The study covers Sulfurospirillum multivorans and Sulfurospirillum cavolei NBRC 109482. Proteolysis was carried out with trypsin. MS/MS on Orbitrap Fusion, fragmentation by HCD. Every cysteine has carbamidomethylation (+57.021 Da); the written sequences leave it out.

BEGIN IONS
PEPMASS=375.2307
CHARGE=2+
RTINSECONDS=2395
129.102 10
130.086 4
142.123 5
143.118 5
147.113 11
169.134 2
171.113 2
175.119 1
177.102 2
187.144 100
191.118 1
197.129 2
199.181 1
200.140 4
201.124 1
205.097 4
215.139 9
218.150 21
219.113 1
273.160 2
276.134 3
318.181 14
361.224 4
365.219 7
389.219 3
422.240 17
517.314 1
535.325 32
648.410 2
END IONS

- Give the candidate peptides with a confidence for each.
  TILGFAK (prob. 0.99)

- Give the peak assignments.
  187.144 = a2 | 535.325 = y5 | 218.150 = y2 | 422.240 = y4 | 318.181 = internal-LGF | 147.113 = y1 | 129.102 = y1-H2O | 215.139 = b2 | 365.219 = y3 | 143.118 = internal-LG-CO | 200.140 = y2-H2O | 130.086 = y1-NH3 | 205.097 = internal-GF | 389.219 = internal-LGFA | 276.134 = internal-GFA | 171.113 = internal-LG | 177.102 = internal-GF-CO | 648.410 = y6 | 197.129 = b2-H2O | 191.118 = internal-FA-CO | 219.113 = internal-FA | 201.124 = y2-NH3

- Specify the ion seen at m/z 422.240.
  The peak at m/z 422.240 is y4: the last 4 residues (GFAK), charge 1+.